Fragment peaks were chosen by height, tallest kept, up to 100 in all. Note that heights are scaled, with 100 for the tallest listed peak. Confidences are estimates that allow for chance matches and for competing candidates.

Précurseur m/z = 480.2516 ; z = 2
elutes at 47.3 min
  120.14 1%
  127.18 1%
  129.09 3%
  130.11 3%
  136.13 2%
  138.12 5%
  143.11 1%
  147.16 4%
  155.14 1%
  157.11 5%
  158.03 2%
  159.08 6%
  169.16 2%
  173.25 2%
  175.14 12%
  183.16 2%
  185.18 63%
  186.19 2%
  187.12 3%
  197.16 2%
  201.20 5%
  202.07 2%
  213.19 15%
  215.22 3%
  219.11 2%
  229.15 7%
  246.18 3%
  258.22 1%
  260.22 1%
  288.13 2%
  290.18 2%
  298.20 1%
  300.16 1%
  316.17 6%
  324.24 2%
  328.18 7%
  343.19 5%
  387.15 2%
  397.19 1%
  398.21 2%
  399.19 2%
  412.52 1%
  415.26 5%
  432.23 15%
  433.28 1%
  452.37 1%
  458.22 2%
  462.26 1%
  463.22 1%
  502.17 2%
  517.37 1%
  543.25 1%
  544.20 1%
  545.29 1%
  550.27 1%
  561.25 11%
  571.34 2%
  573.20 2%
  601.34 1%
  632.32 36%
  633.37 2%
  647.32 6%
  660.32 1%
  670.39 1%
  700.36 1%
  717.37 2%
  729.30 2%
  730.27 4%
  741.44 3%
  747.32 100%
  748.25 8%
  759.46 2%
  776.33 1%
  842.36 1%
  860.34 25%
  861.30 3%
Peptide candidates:
1) VLDAEWAR: 99%
Modifications: none
Molecular formula: C43H66N12O13
Bonds covered: 7 of 7
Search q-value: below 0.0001
Neutral mass: 958.489 Da
Order not shown by the fragments: none
Assigned peaks:
- 175.14: y1
- 246.18: y2
- 432.23: y3
- 561.25: y4
- 632.32: y5
- 747.32: y6
- 860.34: y7
- 213.19: b2
- 328.18: b3
- 157.11: y1-H2O
- 229.15: y2-NH3
- 415.26: y3-NH3
- 730.27: y6-NH3
- 185.18: a2
- 159.08: imm(W)
- 433.28: y3 isotope
- 633.37: y5 isotope
- 748.25: y6 isotope
- 861.30: y7 isotope

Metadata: Organism: Salmonella phage SPN3US. Sample details: material: cells; medium: M9CA medium with glucose. The digestion used trypsin. Acquired on Orbitrap Fusion Lumos. Fragment tolerance: 0.5 m/z.